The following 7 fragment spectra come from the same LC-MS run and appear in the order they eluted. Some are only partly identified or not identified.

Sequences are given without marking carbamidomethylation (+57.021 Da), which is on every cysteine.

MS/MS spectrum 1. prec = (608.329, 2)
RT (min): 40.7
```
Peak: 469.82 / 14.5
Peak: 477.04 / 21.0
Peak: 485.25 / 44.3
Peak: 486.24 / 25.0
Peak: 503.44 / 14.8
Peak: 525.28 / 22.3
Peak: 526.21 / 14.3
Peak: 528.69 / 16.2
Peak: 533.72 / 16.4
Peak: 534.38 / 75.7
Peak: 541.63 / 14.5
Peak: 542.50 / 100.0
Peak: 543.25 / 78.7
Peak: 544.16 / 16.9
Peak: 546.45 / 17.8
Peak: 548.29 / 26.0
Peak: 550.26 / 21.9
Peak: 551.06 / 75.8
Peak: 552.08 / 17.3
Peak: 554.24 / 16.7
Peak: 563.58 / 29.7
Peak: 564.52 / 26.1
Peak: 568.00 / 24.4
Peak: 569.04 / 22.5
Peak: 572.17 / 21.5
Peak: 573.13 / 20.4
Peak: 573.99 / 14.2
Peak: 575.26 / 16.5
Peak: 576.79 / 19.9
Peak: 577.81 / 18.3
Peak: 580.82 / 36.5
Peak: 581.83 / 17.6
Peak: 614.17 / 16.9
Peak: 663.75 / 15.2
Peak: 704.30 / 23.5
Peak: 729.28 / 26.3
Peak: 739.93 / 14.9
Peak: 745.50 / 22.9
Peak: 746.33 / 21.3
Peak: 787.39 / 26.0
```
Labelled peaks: 548.29 = b5-H2O, 551.06 = y9^2, 729.28 = b6, 787.39 = y6
Candidate peptides:
1) DGQKHYKNLL: medium, 70%
Neutral mass: 1214.643 Da

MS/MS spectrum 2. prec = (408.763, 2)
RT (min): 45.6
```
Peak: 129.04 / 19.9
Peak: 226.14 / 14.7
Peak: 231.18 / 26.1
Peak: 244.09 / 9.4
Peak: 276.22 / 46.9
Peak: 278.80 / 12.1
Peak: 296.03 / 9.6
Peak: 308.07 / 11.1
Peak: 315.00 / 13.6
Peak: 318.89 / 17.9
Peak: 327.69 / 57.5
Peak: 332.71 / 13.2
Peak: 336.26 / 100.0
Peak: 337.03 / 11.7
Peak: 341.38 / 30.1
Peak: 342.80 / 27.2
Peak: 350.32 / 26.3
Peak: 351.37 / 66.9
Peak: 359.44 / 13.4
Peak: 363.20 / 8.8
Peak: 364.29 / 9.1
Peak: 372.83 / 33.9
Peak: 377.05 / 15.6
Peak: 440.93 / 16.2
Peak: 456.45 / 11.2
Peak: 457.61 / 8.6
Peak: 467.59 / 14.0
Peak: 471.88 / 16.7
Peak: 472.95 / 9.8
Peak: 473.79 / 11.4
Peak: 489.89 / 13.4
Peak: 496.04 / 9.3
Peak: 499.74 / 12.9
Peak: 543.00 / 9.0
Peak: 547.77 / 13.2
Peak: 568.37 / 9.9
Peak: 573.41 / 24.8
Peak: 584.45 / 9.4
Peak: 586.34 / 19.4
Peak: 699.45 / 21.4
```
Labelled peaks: 226.14 = b2-H2O, 231.18 = y2, 244.09 = b2, 351.37 = y6^2, 568.37 = b5-H2O, 573.41 = y5, 586.34 = b5, 699.45 = b6
Candidate peptides:
1) DKKTILV: low, 55%
2) KDTKILV: very low, 35%
More than one sequence is compatible with the scan.
Neutral mass: 815.511 Da

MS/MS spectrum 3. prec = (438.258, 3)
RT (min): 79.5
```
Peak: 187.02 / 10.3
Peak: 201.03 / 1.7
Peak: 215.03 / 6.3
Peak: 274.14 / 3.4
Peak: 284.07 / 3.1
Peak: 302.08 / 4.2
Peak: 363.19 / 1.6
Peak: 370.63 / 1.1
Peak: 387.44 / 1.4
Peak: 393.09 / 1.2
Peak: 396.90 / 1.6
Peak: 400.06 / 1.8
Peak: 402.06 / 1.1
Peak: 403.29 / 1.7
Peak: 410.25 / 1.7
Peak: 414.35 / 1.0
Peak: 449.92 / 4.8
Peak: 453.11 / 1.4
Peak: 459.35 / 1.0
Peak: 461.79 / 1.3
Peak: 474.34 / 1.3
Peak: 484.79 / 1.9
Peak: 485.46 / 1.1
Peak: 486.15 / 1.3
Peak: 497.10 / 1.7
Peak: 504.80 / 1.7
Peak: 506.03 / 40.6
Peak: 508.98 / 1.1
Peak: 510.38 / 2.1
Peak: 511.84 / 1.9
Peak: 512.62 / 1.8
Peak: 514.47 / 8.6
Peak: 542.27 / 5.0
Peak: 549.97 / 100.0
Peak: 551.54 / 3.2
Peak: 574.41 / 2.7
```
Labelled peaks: 187.02 = a2, 215.03 = b2, 449.92 = y9^2, 514.47 = y10^2, 549.97 = y11^2
Candidate peptides:
1) DVAEALVRAGALK: fairly high, 90%
Theoretical neutral mass: 1311.7510 Da | Backbone bonds with an ion: 3 of 12 | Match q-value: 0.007 | Organism: Schizosaccharomyces pombe | Neutral mass: 1311.752 Da

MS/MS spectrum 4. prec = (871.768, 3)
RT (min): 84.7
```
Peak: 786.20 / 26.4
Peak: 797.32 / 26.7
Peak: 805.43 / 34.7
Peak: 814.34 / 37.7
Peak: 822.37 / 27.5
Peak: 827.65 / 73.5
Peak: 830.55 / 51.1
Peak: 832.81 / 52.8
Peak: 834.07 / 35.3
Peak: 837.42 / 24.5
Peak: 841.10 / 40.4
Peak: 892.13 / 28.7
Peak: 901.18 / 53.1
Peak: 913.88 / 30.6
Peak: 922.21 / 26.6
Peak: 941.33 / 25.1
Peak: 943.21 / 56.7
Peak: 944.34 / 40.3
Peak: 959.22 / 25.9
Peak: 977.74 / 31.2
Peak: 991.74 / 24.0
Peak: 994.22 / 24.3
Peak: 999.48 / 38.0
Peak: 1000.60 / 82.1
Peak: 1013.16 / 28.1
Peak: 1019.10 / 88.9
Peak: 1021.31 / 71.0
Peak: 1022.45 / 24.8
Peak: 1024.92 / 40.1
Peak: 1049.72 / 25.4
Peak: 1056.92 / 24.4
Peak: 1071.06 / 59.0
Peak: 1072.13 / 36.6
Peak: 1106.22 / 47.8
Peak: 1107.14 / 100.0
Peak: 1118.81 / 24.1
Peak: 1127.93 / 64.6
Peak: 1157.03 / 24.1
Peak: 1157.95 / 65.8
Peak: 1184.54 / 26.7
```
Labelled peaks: 786.20 = y14^2, 814.34 = b15^2, 943.21 = y17^2, 999.48 = y18^2, 1157.03 = y21^2
Candidate peptides:
1) DGKTDVLANEEGNRQIPSILSYHG: fairly high, 90%
Theoretical neutral mass: 2612.2831 Da | Backbone bonds with an ion: 5 of 23 | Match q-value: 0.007 | Neutral mass: 2612.282 Da

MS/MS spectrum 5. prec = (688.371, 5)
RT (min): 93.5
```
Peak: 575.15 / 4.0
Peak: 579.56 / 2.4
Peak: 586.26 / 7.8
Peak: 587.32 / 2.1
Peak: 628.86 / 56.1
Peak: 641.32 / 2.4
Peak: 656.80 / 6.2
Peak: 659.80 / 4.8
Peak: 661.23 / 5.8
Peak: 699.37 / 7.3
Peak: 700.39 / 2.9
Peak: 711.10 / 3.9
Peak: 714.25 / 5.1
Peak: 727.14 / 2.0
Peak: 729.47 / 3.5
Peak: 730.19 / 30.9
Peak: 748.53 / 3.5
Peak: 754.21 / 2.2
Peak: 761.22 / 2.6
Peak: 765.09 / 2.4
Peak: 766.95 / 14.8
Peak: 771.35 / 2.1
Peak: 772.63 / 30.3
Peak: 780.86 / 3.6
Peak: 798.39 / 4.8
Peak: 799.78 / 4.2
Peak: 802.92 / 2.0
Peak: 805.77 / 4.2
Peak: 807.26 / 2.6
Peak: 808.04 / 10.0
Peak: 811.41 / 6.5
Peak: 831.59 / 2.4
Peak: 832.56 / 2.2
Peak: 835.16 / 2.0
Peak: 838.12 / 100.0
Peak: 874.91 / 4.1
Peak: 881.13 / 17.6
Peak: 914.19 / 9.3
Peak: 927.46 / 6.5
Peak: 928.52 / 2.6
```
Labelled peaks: 586.26 = b6, 587.32 = b6 iso1, 699.37 = b7, 772.63 = y21^3, 798.39 = b8, 838.12 = y23^3, 881.13 = y24^3, 914.19 = y25^3
Candidate peptides:
1) DKTAAVIVEPVQGEGGICPAKPEFLIALRKAC: fairly high, 90%
Theoretical neutral mass: 3436.8211 Da | Backbone bonds with an ion: 5 of 31 | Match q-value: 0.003 | Organism: Schizosaccharomyces pombe | Neutral mass: 3436.819 Da

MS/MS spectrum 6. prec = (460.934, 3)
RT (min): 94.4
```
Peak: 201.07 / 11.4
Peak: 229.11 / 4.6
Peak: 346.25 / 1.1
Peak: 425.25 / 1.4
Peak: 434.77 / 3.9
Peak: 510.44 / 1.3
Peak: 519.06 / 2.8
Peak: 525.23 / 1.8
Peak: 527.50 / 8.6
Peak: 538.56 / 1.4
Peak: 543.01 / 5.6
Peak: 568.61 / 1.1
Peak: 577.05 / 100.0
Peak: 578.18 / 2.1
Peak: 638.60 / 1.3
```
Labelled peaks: 201.07 = a2, 229.11 = b2, 527.50 = y8^2, 577.05 = y9^2
Candidate peptides:
1) DIVQVYKKFLQ: low, 60%
Neutral mass: 1379.780 Da

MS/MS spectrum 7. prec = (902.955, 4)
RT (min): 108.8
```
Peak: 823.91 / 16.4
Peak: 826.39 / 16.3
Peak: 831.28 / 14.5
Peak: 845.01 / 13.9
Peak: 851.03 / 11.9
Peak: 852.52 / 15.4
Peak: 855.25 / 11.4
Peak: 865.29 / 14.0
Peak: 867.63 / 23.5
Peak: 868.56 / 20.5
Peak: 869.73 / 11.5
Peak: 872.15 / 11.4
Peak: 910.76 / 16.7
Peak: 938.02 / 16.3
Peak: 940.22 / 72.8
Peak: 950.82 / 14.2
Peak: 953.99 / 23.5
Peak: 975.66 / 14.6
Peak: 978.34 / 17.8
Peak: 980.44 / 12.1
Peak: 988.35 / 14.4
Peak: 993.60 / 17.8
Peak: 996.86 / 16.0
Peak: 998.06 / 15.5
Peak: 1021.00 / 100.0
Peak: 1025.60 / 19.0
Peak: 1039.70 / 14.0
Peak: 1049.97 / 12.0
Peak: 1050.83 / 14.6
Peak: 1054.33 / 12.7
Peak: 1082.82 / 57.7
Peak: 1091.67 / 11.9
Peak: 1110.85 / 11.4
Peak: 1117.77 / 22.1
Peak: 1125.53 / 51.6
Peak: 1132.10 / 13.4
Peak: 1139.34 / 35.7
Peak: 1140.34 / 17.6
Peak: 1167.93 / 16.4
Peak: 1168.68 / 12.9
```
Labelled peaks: 940.22 = b17^2, 1054.33 = b19^2, 1082.82 = b20^2, 1139.34 = b21^2
Candidate peptides:
1) DLPLKVYGPECHISGIVPMGLGKAPVEAEWQM[Oxidation]A: low, 45%
2) DLPLKVYGPECHISGIVPM[Oxidation]GLGKAPVEAEWQMA: very low, 30%
The fragments leave the site open.
Neutral mass: 3607.791 Da

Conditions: This sample is of Schizosaccharomyces pombe OY26 origin. Experimental condition: strain: oy26; material: whole cell lysate; extract: in-gel digest with AspN. Protein cleavage by Asp-N. The fragmentation method was CID, and the measurements were made on LTQ Orbitrap Elite. Fragment masses are of low resolution, good to about 0.5 m/z.